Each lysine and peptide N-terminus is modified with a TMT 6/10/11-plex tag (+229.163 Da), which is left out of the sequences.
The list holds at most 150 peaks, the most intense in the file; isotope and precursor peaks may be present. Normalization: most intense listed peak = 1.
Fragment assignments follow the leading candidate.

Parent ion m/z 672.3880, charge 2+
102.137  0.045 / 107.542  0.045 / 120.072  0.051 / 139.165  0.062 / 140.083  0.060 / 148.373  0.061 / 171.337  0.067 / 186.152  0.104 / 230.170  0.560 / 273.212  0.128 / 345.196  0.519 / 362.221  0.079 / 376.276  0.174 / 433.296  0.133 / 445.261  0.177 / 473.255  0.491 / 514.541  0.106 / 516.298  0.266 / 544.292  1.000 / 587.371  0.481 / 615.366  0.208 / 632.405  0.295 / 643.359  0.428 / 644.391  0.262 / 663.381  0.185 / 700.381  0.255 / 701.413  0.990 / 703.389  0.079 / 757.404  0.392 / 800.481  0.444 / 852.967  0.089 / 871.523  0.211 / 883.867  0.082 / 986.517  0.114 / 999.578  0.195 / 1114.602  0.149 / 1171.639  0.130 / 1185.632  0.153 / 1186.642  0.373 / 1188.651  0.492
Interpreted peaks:
376.28 → y1 +K
433.30 → y2 +G
587.37 → y4 +PG
644.39 → y5 +G
701.41 → y6 +G
800.48 → y7 +V
871.52 → y8 +A
999.58 → y9 +Q
345.20 → b1 +D
473.26 → b2 +Q
544.29 → b3 +A
643.36 → b4 +V
700.38 → b5 +G
757.40 → b6 +G
445.26 → a2
516.30 → a3
615.37 → a4
663.38 → precursor-H2O++
230.17 → intact tag
Proposed sequence: DQAVGGPGGK, probability 99%
Mods: only the fixed ones; Molecular formula: C52[13C]8H100N14[15N]2O18; Mass error: +0.3 ppm; Cleavages seen: 8 of 9; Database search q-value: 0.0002; From protein: Rho GTPase-activating protein 18 (ARHGAP18, A0A8C0PTZ3); Location: 21-30; Taxon: Canis lupus; Order not fixed by the main ion series: P7-G8

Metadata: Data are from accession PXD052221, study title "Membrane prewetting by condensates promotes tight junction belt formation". Taxonomy: Canis lupus familiaris. The sample: strain: MDCK-II. Cleavage enzyme: trypsin. The instrument used was Orbitrap Fusion Lumos.